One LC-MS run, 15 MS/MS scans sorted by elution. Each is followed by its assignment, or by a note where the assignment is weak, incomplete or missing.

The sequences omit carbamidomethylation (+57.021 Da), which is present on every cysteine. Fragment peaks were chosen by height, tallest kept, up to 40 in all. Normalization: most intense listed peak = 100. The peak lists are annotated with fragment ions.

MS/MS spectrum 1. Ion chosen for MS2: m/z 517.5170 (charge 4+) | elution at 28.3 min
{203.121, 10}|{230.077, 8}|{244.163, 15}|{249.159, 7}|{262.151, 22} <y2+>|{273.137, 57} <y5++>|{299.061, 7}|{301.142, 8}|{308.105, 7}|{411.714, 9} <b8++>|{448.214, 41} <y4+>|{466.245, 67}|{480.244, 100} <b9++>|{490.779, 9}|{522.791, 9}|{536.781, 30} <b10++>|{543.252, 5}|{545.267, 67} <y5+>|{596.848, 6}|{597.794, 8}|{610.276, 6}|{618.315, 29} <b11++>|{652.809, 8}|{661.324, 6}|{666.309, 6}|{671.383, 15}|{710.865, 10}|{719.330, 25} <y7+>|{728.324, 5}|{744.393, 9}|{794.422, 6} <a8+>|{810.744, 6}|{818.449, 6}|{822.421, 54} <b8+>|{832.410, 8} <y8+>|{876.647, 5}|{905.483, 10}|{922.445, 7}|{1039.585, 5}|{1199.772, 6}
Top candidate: GHRPTTTAHIYLSSPGESR 90%
Species: Salmo salar | Residues whose order the peaks leave open: G1-A8, G16-E17, S18-R19

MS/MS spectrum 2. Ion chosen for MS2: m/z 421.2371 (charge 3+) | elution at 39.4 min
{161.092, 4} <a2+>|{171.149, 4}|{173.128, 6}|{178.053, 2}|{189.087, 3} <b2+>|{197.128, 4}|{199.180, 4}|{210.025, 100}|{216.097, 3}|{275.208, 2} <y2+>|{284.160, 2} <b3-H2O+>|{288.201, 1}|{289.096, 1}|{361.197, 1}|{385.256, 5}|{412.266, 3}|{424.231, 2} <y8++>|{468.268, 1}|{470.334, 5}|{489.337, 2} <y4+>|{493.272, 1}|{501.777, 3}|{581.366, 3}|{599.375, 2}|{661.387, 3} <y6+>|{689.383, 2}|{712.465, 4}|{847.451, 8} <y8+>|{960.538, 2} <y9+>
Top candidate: TSILGEGDTIKK 99%
Species: Salmo salar | Residues whose order the peaks leave open: T1-S2, G5-E6, G7-D8, T9-I10

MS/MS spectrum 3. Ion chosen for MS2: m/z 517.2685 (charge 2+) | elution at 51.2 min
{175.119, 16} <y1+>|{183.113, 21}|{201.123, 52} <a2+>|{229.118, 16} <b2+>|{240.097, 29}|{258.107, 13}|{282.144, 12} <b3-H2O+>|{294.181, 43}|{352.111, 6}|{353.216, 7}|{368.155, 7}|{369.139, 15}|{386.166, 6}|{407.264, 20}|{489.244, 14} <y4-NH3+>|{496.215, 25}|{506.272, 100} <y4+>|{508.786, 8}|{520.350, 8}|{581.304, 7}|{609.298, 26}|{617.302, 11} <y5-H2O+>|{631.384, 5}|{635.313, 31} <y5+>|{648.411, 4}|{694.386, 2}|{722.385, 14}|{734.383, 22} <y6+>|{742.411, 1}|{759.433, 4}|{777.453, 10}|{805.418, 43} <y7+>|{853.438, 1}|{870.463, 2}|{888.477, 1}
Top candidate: EVAVEPSFR 99%
Species: Salmo salar | Residues whose order the peaks leave open: E1-V2, P6-F8

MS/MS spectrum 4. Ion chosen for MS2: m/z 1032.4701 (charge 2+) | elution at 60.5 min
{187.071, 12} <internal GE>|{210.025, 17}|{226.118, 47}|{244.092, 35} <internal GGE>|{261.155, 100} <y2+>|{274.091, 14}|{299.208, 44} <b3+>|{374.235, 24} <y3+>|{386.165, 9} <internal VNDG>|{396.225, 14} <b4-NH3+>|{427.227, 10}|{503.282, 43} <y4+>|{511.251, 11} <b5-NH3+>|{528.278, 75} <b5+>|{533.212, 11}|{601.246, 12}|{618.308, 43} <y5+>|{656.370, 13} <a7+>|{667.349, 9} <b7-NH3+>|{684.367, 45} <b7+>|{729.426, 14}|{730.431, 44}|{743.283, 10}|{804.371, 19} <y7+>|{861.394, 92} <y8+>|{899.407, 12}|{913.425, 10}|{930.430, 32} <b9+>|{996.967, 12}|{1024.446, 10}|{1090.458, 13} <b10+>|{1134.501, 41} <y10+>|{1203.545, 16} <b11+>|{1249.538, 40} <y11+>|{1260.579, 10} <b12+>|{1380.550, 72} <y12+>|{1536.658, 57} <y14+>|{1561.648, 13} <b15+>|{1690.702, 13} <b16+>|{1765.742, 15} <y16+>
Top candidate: KAVNDGVMDCLGGEDEINK 99%
Species: Salmo salar | Residues whose order the peaks leave open: K1-V3, N4-D5, G6-V7, G13-E14, N18-K19

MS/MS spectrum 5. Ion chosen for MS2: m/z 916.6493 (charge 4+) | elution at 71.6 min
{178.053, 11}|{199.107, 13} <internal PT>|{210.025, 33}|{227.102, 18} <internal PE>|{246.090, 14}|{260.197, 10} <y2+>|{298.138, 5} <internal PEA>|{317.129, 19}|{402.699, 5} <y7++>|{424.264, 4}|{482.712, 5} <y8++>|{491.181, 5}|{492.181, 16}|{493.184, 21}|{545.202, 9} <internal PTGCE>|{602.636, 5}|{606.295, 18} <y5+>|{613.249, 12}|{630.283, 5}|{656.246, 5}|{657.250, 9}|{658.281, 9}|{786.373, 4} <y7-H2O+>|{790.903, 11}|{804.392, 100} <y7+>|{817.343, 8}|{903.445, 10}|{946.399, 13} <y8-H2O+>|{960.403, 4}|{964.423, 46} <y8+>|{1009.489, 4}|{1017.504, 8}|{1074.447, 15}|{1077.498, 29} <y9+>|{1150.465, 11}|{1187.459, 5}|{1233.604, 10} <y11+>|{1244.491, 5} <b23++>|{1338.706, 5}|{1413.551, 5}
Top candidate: GTEQEKEEQPEAGGCTHASEQM[+15.9949]GVLCPTGCELK 60%; or anything else 40%

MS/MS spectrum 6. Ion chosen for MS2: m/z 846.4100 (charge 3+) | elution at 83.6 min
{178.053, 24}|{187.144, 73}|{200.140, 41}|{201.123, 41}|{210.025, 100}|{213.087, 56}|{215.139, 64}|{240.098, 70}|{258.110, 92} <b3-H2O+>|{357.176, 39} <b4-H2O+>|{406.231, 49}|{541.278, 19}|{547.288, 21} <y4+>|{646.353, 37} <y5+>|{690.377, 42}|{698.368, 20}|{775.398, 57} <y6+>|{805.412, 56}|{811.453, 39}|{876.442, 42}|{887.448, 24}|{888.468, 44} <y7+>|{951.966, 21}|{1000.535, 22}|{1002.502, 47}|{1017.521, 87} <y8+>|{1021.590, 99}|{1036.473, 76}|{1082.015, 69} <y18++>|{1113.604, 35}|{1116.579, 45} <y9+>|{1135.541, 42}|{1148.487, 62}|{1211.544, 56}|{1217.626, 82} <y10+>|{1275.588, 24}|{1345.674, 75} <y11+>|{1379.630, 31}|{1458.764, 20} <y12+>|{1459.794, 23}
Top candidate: SSTVCTEEGQIQTVELEVERDK 90%
Species: Salmo salar | Residues whose order the peaks leave open: S1-V4, C5-Q10, E19-K22

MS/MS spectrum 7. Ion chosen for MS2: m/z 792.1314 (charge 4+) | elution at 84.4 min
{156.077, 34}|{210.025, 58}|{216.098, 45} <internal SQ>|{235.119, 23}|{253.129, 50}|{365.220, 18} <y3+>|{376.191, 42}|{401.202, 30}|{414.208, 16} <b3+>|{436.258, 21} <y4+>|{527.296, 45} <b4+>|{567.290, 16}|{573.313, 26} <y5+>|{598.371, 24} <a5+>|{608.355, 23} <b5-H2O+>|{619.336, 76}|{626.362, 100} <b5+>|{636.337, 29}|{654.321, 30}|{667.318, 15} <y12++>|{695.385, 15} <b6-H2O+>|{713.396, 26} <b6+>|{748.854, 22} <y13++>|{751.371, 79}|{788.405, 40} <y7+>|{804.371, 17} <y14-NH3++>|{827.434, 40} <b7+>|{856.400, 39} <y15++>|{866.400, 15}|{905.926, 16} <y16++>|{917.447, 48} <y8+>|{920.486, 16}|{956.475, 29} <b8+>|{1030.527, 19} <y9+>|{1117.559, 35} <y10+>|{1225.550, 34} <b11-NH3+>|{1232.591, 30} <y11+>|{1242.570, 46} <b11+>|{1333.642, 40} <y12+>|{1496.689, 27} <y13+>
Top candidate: ERQLVSNENGDLVSQYTDSLESQHAFAK 99%
Species: Salmo salar | Residues whose order the peaks leave open: E1-Q3, N9-D11, S14-Q15, S22-Q23, F26-K28

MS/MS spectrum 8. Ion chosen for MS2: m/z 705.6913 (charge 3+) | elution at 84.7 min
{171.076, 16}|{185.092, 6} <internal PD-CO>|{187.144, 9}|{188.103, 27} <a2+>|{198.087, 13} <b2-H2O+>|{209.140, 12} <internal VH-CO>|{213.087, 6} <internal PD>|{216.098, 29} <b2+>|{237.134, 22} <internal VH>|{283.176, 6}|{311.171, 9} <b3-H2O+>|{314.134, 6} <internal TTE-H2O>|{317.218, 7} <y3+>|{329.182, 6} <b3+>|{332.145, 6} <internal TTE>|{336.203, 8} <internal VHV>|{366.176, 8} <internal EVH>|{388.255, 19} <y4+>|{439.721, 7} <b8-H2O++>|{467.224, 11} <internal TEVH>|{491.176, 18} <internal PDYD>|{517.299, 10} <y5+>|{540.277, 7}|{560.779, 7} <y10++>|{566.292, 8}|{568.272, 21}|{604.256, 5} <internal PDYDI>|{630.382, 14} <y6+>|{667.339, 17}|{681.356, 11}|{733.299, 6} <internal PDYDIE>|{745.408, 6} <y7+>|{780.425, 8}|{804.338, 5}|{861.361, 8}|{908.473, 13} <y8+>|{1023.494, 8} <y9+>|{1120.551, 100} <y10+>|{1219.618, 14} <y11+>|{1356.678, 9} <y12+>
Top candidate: NTLTTEVHVPDYDIEAGIK 99%
Species: Salmo salar | Residues whose order the peaks leave open: N1-T2, T4-V7, G17-K19

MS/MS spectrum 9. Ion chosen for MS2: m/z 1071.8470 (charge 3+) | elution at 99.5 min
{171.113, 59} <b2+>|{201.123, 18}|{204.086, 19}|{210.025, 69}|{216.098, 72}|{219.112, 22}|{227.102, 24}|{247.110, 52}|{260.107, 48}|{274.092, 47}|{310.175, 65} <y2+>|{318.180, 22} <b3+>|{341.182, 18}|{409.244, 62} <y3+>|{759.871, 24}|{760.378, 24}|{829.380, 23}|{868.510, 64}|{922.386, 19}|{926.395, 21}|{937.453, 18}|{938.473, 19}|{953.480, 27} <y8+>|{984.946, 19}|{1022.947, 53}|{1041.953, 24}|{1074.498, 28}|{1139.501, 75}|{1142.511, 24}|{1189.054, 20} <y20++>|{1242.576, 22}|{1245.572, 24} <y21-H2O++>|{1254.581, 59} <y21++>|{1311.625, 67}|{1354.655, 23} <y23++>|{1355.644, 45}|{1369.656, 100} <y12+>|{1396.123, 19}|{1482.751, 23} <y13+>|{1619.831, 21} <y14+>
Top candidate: VAFSTSLMVNDEHYHLGPFDENTTVVYK 90%
Residues whose order the peaks leave open: V1-A2, S4-T5, S6-L7, V9-Y14, G17-D20, E21-V25, Y27-K28

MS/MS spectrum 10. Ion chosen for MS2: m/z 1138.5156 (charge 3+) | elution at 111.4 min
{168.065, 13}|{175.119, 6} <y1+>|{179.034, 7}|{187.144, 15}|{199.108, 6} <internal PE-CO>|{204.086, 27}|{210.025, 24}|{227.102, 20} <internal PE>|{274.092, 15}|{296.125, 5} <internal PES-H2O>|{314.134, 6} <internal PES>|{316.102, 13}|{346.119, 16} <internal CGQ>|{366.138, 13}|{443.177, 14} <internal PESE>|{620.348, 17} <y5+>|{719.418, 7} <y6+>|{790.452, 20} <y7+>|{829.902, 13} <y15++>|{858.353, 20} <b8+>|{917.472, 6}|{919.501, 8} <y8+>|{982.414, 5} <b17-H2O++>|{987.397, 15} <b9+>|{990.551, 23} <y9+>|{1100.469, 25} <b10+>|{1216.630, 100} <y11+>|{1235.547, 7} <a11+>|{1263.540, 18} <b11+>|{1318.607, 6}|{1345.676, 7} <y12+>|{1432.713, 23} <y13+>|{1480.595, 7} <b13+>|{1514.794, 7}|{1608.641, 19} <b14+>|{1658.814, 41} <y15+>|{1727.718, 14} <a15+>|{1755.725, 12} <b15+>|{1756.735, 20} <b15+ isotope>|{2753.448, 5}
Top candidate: GASNRPCDEIYCGQFPESEPEAEAVANFLR 99%
Residues whose order the peaks leave open: G1-D8, C12-G13, P16-E17, P20-E21, A26-L29

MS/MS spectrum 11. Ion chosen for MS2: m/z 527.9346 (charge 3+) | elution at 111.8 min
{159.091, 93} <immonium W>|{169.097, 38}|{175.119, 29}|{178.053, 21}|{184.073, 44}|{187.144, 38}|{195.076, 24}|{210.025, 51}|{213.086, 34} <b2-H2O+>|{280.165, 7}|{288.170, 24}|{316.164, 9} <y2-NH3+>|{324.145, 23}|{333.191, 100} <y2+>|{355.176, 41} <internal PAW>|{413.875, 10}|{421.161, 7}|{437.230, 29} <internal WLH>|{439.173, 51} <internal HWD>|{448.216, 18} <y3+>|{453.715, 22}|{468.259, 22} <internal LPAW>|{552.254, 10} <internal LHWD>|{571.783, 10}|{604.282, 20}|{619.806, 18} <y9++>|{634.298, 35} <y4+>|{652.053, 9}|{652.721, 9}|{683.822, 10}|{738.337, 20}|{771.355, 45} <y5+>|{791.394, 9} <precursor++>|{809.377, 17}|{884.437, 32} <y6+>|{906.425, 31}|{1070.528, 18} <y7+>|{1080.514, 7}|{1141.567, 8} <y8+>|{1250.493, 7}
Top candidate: ETLPAWLHWDWK 99%
Species: Salmo salar | Residues whose order the peaks leave open: E1-L3, W11-K12

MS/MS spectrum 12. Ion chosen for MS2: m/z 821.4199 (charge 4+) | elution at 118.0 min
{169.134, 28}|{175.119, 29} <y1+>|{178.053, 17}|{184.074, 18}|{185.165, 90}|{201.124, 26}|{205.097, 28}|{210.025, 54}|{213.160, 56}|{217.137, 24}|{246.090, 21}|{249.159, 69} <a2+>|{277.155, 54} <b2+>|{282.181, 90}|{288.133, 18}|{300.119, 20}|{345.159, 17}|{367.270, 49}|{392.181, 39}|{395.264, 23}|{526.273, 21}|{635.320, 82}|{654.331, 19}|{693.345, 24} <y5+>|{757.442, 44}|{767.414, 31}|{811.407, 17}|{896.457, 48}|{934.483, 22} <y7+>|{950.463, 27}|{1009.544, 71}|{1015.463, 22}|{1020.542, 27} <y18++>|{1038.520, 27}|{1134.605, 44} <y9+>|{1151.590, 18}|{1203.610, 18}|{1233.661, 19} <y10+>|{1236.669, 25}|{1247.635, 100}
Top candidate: YLYIDLPSDYSGLQVGQHVSIQIYFHAR 90%
Species: Salmo salar | Residues whose order the peaks leave open: Y1-L2, Y3-Y10, S11-H18, S20-I21, Q22-I23, Y24-A27

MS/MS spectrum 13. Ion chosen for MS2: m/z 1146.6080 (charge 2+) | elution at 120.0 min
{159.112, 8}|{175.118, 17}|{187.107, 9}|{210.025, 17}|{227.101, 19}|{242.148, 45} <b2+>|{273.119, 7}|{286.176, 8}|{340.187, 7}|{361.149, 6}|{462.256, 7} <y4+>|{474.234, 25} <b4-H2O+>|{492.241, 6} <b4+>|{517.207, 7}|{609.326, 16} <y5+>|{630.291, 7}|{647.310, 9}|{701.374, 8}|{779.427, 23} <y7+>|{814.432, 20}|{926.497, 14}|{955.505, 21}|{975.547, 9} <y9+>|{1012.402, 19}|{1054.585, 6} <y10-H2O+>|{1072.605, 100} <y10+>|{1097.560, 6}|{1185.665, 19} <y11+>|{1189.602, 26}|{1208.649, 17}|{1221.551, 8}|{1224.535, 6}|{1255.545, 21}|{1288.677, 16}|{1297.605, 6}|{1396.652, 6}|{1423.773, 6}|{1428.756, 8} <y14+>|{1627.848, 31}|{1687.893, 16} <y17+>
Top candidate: IQYSITGTGADLPPVGIFTVDK 90%
Residues whose order the peaks leave open: I1-Q2, Y3-S4, T6-T8, G9-D11, P14-V15, G16-I17, T19-K22

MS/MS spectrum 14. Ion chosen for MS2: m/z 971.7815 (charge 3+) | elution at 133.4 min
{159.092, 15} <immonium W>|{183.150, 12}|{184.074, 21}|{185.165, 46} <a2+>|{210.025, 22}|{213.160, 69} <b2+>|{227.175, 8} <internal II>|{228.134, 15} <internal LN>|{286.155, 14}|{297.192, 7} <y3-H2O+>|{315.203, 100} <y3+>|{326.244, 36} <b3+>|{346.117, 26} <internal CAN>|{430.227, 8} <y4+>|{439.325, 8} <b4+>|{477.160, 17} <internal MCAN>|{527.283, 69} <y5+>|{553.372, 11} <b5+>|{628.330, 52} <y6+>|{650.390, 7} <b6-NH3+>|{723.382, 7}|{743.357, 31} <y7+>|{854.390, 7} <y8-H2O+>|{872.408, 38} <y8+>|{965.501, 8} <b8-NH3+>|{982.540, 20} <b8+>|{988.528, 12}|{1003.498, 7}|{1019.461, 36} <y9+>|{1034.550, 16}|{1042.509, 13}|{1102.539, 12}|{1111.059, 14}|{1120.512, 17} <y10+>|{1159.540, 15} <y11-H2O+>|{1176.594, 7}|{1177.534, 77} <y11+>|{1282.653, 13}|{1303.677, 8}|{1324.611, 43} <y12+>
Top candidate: VIILNNWEMCANMFGTFEDTPDPAK 99%
Residues whose order the peaks leave open: V1-I2, N6-E8, M9-M13, P23-K25

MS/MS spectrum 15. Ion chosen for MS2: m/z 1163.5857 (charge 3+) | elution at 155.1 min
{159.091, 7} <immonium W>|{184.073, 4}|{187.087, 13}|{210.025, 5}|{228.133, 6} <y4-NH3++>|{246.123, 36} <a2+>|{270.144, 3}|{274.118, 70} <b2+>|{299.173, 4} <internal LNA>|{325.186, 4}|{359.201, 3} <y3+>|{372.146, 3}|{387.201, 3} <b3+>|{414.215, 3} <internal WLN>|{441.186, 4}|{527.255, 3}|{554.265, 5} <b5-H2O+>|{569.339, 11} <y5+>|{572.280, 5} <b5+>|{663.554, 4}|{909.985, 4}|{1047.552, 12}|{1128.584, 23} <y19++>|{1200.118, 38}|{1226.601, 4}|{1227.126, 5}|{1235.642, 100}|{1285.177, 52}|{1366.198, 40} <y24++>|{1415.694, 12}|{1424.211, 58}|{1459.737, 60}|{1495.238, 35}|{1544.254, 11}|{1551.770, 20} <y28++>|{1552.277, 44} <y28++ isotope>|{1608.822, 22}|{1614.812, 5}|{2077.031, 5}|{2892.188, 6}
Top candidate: SWLNAADYVAAAYFQSSLNNSVLFMRPLPSR 60%; or anything else 40%

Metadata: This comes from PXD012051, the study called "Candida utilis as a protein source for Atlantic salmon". The sample under study is from Salmo salar. Sample conditions: material: blood plasma. The proteins underwent trypsin digestion. The mass spectrometer used for acquisition was Q Exactive.